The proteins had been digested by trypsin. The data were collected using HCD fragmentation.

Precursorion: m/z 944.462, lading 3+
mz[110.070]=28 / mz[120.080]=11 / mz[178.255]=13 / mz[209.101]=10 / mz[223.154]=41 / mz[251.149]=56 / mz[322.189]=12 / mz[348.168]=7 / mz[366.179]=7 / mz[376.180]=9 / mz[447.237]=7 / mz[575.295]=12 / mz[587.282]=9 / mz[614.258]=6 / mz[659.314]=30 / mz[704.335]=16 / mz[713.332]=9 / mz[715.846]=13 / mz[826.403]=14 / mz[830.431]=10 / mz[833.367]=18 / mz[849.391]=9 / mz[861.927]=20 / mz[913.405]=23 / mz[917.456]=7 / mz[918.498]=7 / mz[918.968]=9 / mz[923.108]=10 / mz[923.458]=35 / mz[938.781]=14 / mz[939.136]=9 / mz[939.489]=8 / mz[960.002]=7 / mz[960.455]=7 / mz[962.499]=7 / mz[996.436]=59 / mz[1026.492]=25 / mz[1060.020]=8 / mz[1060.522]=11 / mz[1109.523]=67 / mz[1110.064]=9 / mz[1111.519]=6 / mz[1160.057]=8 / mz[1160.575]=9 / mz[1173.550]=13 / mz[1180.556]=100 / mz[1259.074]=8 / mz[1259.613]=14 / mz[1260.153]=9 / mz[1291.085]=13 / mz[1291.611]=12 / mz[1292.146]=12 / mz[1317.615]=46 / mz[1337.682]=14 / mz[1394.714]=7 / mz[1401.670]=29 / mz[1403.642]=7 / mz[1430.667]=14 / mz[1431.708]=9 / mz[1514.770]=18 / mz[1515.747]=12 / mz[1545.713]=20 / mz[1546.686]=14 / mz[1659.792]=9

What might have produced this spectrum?
HLN(+0.98)M(+15.99)TVAELFLDIHAIYEEQQGSR [0.98]

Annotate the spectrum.
y4 = 447.237, y5 = 575.295, y6 = 704.335, y7 = 833.367, y8 = 996.436, y9 = 1109.523, y10 = 1180.556, y11 = 1317.615, y11++ = 659.314, y12++ = 715.846, y13 = 1545.713, y16++ = 960.002, y18++ = 1060.020, b2 = 251.149, b3 = 366.179, b5 = 614.258, b6 = 713.332, b8 = 913.405, b9 = 1026.492, b10 = 1173.550, b10++ = 587.282, b12 = 1401.670, b13 = 1514.770, b14++ = 826.403, b15++ = 861.927, b3-H2O = 348.168, a2 = 223.154, precursor-NH3+++ = 938.781, int HA = 209.101, int IHA = 322.189, imm H = 110.070, imm F = 120.080, y18++ iso1 = 1060.522